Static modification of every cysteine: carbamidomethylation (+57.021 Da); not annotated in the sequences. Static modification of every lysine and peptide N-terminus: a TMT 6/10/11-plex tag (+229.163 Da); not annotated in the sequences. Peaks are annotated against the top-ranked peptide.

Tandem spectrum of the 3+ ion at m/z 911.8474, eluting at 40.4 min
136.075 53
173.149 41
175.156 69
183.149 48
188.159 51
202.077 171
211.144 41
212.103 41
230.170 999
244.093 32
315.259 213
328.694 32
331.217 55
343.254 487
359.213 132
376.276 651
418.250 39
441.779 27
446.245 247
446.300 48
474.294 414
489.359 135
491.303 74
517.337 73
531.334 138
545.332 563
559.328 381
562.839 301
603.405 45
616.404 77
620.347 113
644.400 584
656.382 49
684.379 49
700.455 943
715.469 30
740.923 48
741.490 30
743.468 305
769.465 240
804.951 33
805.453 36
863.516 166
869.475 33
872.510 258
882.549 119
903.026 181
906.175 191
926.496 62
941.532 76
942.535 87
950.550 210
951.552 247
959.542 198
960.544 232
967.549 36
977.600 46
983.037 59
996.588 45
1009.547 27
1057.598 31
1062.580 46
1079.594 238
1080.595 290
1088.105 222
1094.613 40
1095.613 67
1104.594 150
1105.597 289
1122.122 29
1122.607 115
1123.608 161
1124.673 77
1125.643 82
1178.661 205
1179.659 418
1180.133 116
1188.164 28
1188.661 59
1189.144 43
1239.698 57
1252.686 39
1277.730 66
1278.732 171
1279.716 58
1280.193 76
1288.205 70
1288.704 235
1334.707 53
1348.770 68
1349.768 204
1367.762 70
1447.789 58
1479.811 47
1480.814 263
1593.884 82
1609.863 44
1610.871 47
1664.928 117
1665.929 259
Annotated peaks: 230.170 -> intact tag | 331.217 -> a1 | 359.213 -> b1 | 376.276 -> y1 | 418.250 -> a2 | 446.245 -> b2 | 491.303 -> y2 | 531.334 -> a3 | 559.328 -> b3 | 562.839 -> y5++ | 620.347 -> y3 | 656.382 -> b4 | 684.379 -> y7++ | 740.923 -> y8++ | 769.465 -> b5 | 804.951 -> y9++ | 805.453 -> y9++ isotope | 869.475 -> y10++ | 882.549 -> b6 | 906.175 -> p-NH3+++ | 926.496 -> y11++ | 977.600 -> y4 | 983.037 -> y12++ | 996.588 -> b7 | 1057.598 -> b14++ | 1079.594 -> y14-NH3++ | 1088.105 -> y14++ | 1122.122 -> b15++ | 1124.673 -> y5 | 1125.643 -> b8 | 1179.659 -> y16-NH3++ | 1188.164 -> y16++ | 1188.661 -> y16++ isotope | 1239.698 -> y6 | 1348.770 -> b10-H2O | 1367.762 -> y7 | 1609.863 -> b12 | 1610.871 -> b12 isotope
Proposed sequence: ESLPIINEQLQDFKEDK (prob. 99%)
Mods: only the fixed ones; Chemical formula: C114[13C]12H204N25[15N]3O38; Mass error: -0.0 ppm; Share of listed intensity explained: 37%; Cleavages seen: 16 of 16; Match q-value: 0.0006; Measured neutral mass: 2732.520 Da; Residues whose order the peaks leave open: none
Probable co-eluting peptide: LMAVVESYPNLK/2 at m/z 911.53, with 474.294 -> b2 | 489.359 -> y2 | 545.332 -> b3 | 603.405 -> y3 | 644.400 -> b4 | 700.455 -> y4 | 743.468 -> b5 | 863.516 -> y5 | 872.510 -> b6 | 950.550 -> y6 | 959.542 -> b7 | 1122.607 -> b8 | 1178.661 -> y8 | 1277.730 -> y9 | 1479.811 -> y11

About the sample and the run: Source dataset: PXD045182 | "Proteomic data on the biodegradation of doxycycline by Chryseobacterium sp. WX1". The sample comes from Chryseobacterium sp. P567. A doxycycline-degrading bacterium, Chryseobacterium sp. WX1, was studied to understand the molecular basis of doxycycline degradation. Cells were grown in triplicate in degradation medium with or without doxycycline (50 mg/L) for 24 h, and proteomes were compared by TMT-labelled quantitative proteomics, with the pooled TMT sample fractionated into 14 runs. The peptides come from proteins digested with trypsin. Mass spectrometer: Orbitrap Exploris 480. Fragmentation method: HCD.